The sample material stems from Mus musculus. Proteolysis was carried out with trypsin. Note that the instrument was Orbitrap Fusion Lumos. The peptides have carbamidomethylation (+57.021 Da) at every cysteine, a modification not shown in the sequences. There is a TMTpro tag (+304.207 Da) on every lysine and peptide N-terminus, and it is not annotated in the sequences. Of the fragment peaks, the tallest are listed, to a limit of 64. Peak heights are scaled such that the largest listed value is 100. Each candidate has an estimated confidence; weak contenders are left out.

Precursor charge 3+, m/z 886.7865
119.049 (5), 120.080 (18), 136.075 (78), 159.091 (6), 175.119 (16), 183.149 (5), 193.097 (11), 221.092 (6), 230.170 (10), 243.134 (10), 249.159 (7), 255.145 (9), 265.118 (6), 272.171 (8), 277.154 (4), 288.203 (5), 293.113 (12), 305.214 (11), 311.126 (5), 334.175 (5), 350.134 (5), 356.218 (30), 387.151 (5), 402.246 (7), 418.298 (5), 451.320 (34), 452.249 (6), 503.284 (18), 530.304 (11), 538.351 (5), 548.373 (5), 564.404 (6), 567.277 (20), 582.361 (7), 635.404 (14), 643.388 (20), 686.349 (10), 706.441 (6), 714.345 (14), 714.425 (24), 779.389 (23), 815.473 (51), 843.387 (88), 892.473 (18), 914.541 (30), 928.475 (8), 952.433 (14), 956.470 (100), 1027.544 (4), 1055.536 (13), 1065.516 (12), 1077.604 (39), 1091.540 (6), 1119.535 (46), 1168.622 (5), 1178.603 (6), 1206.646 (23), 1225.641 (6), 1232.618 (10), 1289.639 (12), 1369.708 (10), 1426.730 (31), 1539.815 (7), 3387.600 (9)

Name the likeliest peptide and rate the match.
* M(+15.99)DFELYLGYEYVTALQNLR	firm

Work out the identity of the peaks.
imm. F at 120.080, imm. Y at 136.075, y1 at 175.119, int(GY-28) at 193.097, int(GY) at 221.092, int(EL) at 243.134, int(LY-28) at 249.159, int(YE-28) at 265.118, int(LY) at 277.154, y2 at 288.203, int(YE) at 293.113, tag ion at 305.214, int(YLG) at 334.175, int(GYE) at 350.134, y3 at 402.246, b1 at 452.249, y4 at 530.304, b2 at 567.277, y5 at 643.388, a3 at 686.349, b3 at 714.345, y6 at 714.425, b4-64 at 779.389, y7 at 815.473, b4 at 843.387, b5-64 at 892.473, y8 at 914.541, a5 at 928.475, b5 at 956.470, b6-64 at 1055.536, y9 at 1077.604, a6 at 1091.540, b6 at 1119.535, b7-64 at 1168.622, y10 at 1206.646, b8-64 at 1225.641, b7 at 1232.618, b8 at 1289.639, y11 at 1369.708, y12 at 1426.730, y13 at 1539.815

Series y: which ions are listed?
y1, y2, y3, y4, y5, y6, y7, y8, y9, y10, y11, y12 and y13.